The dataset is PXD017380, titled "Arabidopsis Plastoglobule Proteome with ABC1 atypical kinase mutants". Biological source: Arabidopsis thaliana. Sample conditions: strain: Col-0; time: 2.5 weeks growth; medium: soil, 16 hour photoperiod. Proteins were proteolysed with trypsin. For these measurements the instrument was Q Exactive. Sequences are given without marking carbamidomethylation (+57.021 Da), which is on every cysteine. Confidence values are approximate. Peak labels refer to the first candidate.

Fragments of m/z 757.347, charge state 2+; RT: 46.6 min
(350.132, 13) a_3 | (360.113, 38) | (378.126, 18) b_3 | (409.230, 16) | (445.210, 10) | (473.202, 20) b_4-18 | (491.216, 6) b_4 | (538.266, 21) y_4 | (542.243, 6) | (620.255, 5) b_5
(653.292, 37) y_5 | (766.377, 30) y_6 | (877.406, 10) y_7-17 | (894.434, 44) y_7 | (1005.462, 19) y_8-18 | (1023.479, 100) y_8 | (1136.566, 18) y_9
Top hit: (fo)-FDSLEQLDEFSR
Match confidence: 0.80
Other candidates: FDS(fo)LEQLDEFSR - 0.05
From protein: Cytochrome b559 subunit alpha (psbE, P56779)